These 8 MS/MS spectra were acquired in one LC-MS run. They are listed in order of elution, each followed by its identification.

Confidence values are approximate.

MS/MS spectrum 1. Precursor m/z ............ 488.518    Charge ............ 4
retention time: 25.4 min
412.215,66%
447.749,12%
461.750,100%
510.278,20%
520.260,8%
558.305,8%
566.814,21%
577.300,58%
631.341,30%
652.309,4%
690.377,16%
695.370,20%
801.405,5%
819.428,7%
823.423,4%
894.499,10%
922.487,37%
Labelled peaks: b9++ at 461.750 | b8++ at 412.215 | y6 at 577.300 | b9 at 922.487 | b12++ at 631.341 | b11++ at 566.814 | b10++ at 510.278 | b7 at 695.370 | y7 at 690.377 | a9 at 894.499 | b6 at 558.305 | y8 at 819.428 | y8-H2O at 801.405 | b8 at 823.423
Possible peptides:
1. RVGGSTHQVPIEIGSTQGK: very likely, 90%

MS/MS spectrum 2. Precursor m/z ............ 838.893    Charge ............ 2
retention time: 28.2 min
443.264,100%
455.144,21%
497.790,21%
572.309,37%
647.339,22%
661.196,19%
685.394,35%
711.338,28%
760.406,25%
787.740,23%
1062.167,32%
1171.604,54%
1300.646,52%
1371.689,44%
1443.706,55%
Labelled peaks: y4 at 443.264 | y10 at 1171.604 | y11 at 1300.646 | y12 at 1371.689 | y5 at 572.309 | y6 at 685.394
Possible peptides:
1. SM[Oxidation]AAEEEEVIEPQAK: very likely, 90%

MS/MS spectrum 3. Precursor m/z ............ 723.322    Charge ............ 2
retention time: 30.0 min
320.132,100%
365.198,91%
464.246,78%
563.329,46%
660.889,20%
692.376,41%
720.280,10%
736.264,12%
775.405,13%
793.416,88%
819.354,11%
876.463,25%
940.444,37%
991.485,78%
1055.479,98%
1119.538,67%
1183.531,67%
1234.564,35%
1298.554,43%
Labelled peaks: y9 at 1055.479 | y7 at 793.416 | y4 at 464.246 | y11 at 1183.531 | y11-CH4SO at 1119.538 | y5 at 563.329 | y12 at 1298.554 | y6 at 692.376 | y8 at 940.444 | y12-CH4SO at 1234.564 | y7-H2O at 775.405 | b7-H2O at 736.264
Possible peptides:
1. FDGADM[Oxidation]TEVVMSK: near certain, 99%

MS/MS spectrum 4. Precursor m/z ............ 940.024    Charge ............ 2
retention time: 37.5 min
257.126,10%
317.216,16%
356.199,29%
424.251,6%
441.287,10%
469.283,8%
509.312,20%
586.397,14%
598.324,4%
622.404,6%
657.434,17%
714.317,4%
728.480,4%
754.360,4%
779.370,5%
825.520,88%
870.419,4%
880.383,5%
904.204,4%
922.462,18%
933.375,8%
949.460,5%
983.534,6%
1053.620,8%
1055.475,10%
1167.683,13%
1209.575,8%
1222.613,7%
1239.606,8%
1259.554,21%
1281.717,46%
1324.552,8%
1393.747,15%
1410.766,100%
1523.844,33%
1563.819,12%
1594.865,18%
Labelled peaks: y14 at 1410.766 | y9 at 825.520 | y13 at 1281.717 | y15 at 1523.844 | b4 at 356.199 | int PAAGLV at 509.312 | y16 at 1594.865 | y7 at 657.434 | y3 at 317.216 | y14-NH3 at 1393.747 | y6 at 586.397 | y12 at 1167.683 | int GQA at 257.126 | a5 at 441.287 | b5 at 469.283 | y11 at 1053.620 | b12 at 1222.613 | b6 at 598.324 | y8 at 728.480
Possible peptides:
1. VGQAIENNDLPAAGLVLGK: near certain, 99%

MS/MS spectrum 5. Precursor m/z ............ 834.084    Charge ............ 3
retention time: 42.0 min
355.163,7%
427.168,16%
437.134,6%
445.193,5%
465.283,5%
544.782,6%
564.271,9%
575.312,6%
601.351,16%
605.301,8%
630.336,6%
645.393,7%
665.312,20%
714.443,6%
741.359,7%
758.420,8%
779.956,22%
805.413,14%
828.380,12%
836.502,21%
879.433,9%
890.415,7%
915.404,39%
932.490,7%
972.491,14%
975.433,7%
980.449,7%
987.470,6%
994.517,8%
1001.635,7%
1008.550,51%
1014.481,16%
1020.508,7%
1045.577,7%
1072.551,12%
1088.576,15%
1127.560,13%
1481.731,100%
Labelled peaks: y13 at 1481.731 | y8 at 915.404 | y6 at 665.312 | y9 at 1014.481 | y14++ at 805.413 | y10 at 1127.560 | y7 at 828.380 | y5 at 564.271 | int PQE at 355.163 | y13++ at 741.359 | b4 at 445.193
Possible peptides:
1. DEISLWFKPQELVSYTSNSEK: very likely, 90%

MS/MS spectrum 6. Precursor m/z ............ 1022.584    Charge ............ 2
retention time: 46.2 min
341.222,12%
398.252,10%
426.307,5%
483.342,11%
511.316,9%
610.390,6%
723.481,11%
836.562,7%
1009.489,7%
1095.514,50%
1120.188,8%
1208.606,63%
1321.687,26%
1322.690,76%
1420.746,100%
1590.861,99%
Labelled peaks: y13 at 1420.746 | y15 at 1590.861 | y11 at 1208.606 | y10 at 1095.514 | y12 at 1321.687 | b4 at 341.222 | b8 at 723.481 | b6 at 511.316 | b9 at 836.562
Possible peptides:
1. ILGGIGIVILSTSQGIMTDR: very likely, 90%

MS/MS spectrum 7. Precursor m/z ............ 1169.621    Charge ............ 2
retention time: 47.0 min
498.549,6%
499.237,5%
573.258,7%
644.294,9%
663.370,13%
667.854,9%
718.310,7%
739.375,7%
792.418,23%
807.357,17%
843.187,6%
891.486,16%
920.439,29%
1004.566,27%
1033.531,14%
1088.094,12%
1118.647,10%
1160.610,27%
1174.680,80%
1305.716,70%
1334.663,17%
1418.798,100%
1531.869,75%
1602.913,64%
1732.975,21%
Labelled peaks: y14 at 1418.798 | y12 at 1174.680 | y15 at 1531.869 | y13 at 1305.716 | y16 at 1602.913 | b9 at 920.439 | y10 at 1004.566 | parent-H2O++ at 1160.610 | y8 at 792.418 | b8 at 807.357 | b13 at 1334.663 | y9 at 891.486 | b10 at 1033.531 | y7 at 663.370 | y22++ at 1088.094 | b7-H2O at 718.310 | int PSTGTE at 573.258
Possible peptides:
1. YPSTGTEAILMGILVEGTSTVAK: very likely, 90%

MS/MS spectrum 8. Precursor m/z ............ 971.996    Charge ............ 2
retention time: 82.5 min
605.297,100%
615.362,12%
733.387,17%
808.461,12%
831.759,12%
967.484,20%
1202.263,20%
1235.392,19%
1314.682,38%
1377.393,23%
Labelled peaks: y6 at 605.297 | y12 at 1314.682 | y9 at 967.484 | y7 at 733.387
Possible peptides:
1. QVQC[Carbamidomethyl]ISFIAYKPPSFTG: very likely, 90%

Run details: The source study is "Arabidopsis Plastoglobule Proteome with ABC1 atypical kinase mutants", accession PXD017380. The sample originates from Arabidopsis thaliana. Experimental condition: strain: Col-0; time: 2.5 weeks growth; medium: soil, 16 hour photoperiod. Digested with trypsin. The spectra were recorded on Q Exactive.